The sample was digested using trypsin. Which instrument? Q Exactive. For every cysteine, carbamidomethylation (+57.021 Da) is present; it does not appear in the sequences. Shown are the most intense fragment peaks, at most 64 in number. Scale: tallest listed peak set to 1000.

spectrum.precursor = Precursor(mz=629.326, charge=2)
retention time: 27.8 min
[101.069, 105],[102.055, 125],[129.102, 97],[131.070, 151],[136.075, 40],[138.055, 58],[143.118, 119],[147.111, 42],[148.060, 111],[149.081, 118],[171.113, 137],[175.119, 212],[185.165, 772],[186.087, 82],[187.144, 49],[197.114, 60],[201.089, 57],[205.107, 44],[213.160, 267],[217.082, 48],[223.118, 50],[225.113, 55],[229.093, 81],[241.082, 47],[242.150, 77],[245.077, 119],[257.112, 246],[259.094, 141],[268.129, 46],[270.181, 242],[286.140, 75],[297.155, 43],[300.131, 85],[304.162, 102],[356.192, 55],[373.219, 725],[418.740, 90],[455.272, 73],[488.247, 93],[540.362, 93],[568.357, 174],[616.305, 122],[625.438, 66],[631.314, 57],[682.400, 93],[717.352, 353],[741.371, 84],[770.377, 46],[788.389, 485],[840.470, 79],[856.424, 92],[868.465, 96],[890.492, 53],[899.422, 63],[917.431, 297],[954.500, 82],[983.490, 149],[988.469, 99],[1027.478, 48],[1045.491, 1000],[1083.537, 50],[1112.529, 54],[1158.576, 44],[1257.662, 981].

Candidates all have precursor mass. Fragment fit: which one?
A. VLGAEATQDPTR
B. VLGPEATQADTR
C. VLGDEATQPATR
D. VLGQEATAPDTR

Choice A (VLGAEATQDPTR). For the b and y ions, the match counts are 13 for A, 7 for B, 7 for C and 8 for D.

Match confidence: very strong, 99%
Ions assigned:
102.055 imm. E
143.118 internal-LG-CO
171.113 internal-LG
175.119 y1
185.165 a2
201.089 internal-AE
213.160 b2
242.150 internal-LGA
270.181 b3
356.192 y3-NH3
373.219 y3
488.247 y4
616.305 y5
717.352 y6
770.377 y7-H2O
788.389 y7
899.422 y8-H2O
917.431 y8
988.469 y9
1027.478 y10-H2O
1045.491 y10
1083.537 b11
1158.576 y11
Probably mixed in: RLNAINGEDEE (2+), giving y1 148.060, b4 455.272, b5 568.357, b6 682.400, b8 868.465, b9 983.490, b10 1112.529